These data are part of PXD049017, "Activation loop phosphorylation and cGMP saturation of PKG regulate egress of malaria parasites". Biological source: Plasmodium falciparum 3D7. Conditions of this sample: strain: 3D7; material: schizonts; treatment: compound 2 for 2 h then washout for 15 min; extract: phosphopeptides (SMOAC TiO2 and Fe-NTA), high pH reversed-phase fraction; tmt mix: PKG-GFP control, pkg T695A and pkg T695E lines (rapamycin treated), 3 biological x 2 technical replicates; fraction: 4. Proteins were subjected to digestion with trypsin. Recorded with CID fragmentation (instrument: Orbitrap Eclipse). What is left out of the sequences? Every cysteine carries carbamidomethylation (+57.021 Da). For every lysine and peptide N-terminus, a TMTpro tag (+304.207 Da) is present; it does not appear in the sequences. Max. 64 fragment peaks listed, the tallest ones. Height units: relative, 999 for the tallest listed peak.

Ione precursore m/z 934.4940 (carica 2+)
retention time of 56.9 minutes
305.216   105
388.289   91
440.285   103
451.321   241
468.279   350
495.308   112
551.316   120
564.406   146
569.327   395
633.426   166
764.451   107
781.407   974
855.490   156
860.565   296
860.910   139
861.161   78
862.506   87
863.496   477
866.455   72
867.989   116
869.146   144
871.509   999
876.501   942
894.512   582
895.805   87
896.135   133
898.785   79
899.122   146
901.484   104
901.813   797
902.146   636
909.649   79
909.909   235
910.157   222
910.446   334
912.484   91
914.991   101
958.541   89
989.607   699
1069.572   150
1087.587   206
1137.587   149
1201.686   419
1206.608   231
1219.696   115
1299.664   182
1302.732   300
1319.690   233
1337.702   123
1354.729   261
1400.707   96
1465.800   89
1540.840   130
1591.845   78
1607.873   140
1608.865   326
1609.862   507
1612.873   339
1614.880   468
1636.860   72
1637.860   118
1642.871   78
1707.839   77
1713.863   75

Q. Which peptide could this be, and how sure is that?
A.
#1 YTPDEARS(+79.97)LK (prob. 0.99)

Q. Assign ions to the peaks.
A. 781.407 (b4), 989.607 (y6-H3PO4), 1201.686 (y8-H3PO4), 569.327 (b2), 468.279 (b1), 910.446 (b5), 1302.732 (y9-H3PO4), 860.565 (y5-H3PO4), 451.321 (y1), 1319.690 (b9-H3PO4), 1206.608 (b8-H3PO4), 1087.587 (y6), 1299.664 (y8), 633.426 (y3-H3PO4), 1069.572 (y6-H2O), 1137.587 (b7), 564.406 (y2), 551.316 (b2-H2O), 495.308 (y6-H3PO4^2), 305.216 (intact tag), 440.285 (a1), 1400.707 (y9), 958.541 (y5)

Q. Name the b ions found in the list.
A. b1, b2, b4, b5 and b7.

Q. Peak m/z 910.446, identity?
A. It is b5 at m/z 910.446: the first 5 residues (YTPDE), charge 1+.

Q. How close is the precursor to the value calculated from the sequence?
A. The m/z calculates to 934.4942, so the error is -0.2 ppm.